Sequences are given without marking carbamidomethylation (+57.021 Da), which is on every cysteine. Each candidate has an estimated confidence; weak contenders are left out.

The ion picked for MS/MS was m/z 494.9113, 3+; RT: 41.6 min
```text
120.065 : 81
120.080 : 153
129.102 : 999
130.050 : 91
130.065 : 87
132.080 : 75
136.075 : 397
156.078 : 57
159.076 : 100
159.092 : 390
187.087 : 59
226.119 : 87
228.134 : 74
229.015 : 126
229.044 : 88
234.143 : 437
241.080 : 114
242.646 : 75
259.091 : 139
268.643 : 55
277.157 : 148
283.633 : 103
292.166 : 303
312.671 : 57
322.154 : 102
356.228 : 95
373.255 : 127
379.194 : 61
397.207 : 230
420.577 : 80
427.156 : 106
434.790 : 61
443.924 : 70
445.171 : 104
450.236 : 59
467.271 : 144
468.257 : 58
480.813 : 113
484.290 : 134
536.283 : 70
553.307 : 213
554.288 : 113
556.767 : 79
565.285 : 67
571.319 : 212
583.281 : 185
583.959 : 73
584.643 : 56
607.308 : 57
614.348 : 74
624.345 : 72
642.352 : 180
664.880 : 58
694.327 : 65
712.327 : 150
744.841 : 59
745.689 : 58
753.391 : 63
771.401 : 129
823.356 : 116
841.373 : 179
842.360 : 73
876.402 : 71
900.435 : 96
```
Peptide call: KNLQSAEEWYKS
ID confidence: high, 99%
Monoisotopic mass: 1481.7151 Da | Precursor mass error: -2.0 ppm | Bonds covered: 8 of 11 | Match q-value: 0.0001 | Observed mass: 1481.712 Da | Residues whose order the peaks leave open: K1-L3, K11-S12
Peak annotations:
136.08,Y immonium
159.08,int. SA
159.09,W immonium
226.12,b2-17
228.13,int. NL
234.14,y2
241.08,int. EE-18
242.65,b4^2
259.09,int. EE
277.16,b5-18^2
283.63,y4-17^2
292.17,int. YK
312.67,b6-18^2
356.23,b3
379.19,y3-18
397.21,y3
427.16,int. EEW-18
445.17,int. EEW
484.29,b4
553.31,b5-18
554.29,b5-17
571.32,b5
583.28,y4
624.35,b6-18
642.35,b6
694.33,y5-18
712.33,y5
753.39,b7-18
771.40,b7
823.36,y6-18
841.37,y6
900.44,b8

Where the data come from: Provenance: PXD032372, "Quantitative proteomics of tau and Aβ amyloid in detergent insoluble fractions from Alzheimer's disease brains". Material from Homo sapiens was analysed. Conditions of this sample: material: frontal cortex; clinical group: Alzheimer's disease. Proteolysis was carried out with Lys-N. Acquisition details: instrument Orbitrap Eclipse, fragmentation HCD.